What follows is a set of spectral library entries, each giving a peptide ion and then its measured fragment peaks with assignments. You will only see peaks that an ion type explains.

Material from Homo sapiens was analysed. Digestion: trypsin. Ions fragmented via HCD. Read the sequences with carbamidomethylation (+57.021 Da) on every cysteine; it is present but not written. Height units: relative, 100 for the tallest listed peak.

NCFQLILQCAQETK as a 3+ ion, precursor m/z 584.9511
```text
MZ 129.1024 y 36 ann y1-H2O
MZ 130.0864 y 16 ann y1-NH3
MZ 147.1130 y 21 ann y1
MZ 242.1504 y 17 ann internal QL
MZ 248.1602 y 26 ann y2
MZ 275.0809 y 37 ann b2
MZ 276.1345 y 10 ann internal FQ
MZ 359.1931 y 10 ann y3-H2O
MZ 360.1335 y 11 ann internal QCA
MZ 377.2028 y 13 ann y3
MZ 422.1503 y 28 ann b3
MZ 423.6920 y 15 ann y7-H2O^2
MZ 436.1654 y 10 ann internal CFQ
MZ 488.2367 y 15 ann y4-NH3
MZ 505.2601 y 17 ann y4
MZ 550.2071 y 53 ann b4
MZ 576.3004 y 40 ann y5
MZ 646.2639 y 17 ann b5-NH3
MZ 663.2918 y 92 ann b5
MZ 718.3190 y 9 ann y6-H2O
MZ 719.3057 y 11 ann y6-NH3
MZ 736.3304 y 100 ann y6
MZ 759.3484 y 19 ann b6-NH3
MZ 776.3728 y 26 ann b6
MZ 846.3699 y 19 ann y7-H2O
MZ 847.3640 y 65 ann y7-NH3
MZ 864.3868 y 46 ann y7
MZ 960.4517 y 9 ann y8-NH3
MZ 977.4747 y 76 ann y8
MZ 1090.5553 y 10 ann y9
```
Assignment confidence: 99%

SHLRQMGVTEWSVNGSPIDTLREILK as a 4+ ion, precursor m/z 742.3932
```text
MZ 214.1190 y 11 ann internal VN
MZ 225.0985 y 31 ann b2
MZ 231.0965 y 14 ann internal TE
MZ 260.1973 y 22 ann y2
MZ 405.7056 y 36 ann b7^2
MZ 455.2399 y 46 ann b8^2
MZ 496.7589 y 40 ann b9-H2O^2
MZ 505.7646 y 29 ann b9^2
MZ 561.2790 y 33 ann b10-H2O^2
MZ 570.2856 y 59 ann b10^2
MZ 599.3682 y 46 ann y10^2
MZ 663.3245 y 25 ann b11^2
MZ 671.3951 y 48 ann y12^2
MZ 697.8344 y 19 ann b12-H2O^2
MZ 698.3422 y 20 ann b12-H2O^2 M+1
MZ 706.8396 y 21 ann b12^2
MZ 707.3409 y 24 ann b12^2 M+1
MZ 728.4125 y 85 ann y13^2
MZ 747.3756 y 11 ann b13-H2O^2
MZ 753.3768 y 16 ann b6
MZ 769.4396 y 12 ann y14-NH3^2
MZ 777.9500 y 47 ann y14^2
MZ 778.4499 y 52 ann y14^2 M+1
MZ 810.4056 y 39 ann b7
MZ 812.9560 y 17 ann y15-NH3^2
MZ 821.4625 y 98 ann y15^2
MZ 872.5593 y 40 ann y7
MZ 881.4760 y 34 ann a8
MZ 905.9855 y 12 ann y16-NH3^2
MZ 909.4731 y 83 ann b8
MZ 914.5048 y 48 ann y16^2
MZ 970.5192 y 12 ann y17-NH3^2
MZ 979.0228 y 15 ann y17^2
MZ 987.5891 y 23 ann y8
MZ 992.5146 y 11 ann b9-H2O
MZ 1010.5209 y 23 ann b9
MZ 1029.5480 y 19 ann y18^2
MZ 1111.5753 y 15 ann a10
MZ 1139.5640 y 100 ann b10
MZ 1197.7236 y 96 ann y10
MZ 1341.7756 y 18 ann y12
MZ 1455.8241 y 19 ann y13
```
Assignment confidence: 99%

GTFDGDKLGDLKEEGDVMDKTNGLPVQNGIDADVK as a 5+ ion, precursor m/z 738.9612
```text
MZ 101.0715 y 45 ann imm(Q)
MZ 104.0533 y 20 ann imm(M)
MZ 120.0811 y 44 ann imm(F)
MZ 129.1025 y 41 ann y1-H2O
MZ 147.1127 y 22 ann y1
MZ 159.0763 y 16 ann b2
MZ 169.1335 y 44 ann internal PV-CO
MZ 172.0718 y 14 ann internal NG
MZ 197.1289 y 33 ann internal PV
MZ 243.1096 y 14 ann internal QN
MZ 246.1814 y 47 ann y2
MZ 325.1871 y 34 ann internal PVQ
MZ 432.2478 y 20 ann y4
MZ 471.2390 y 15 ann y9-H2O^2
MZ 547.2729 y 53 ann y5
MZ 569.7916 y 26 ann y11-NH3^2
MZ 578.3055 y 27 ann y11^2
MZ 660.3583 y 19 ann y6
MZ 717.3776 y 52 ann y7
MZ 753.3615 y 16 ann b14^2
MZ 808.3727 y 20 ann b23^3
MZ 814.3978 y 20 ann y8-NH3
MZ 831.4188 y 100 ann y8
MZ 834.3965 y 24 ann b8
MZ 846.0723 y 28 ann b24^3
MZ 888.9207 y 24 ann b17^2
MZ 942.4559 y 52 ann y9-NH3
MZ 954.4427 y 20 ann b18^2
MZ 959.4794 y 28 ann y9
MZ 1006.4474 y 29 ann b10
MZ 1011.9597 y 25 ann b19^2
MZ 1058.5458 y 14 ann y10
MZ 1268.5844 y 20 ann b24^2
```
Assignment confidence: 99%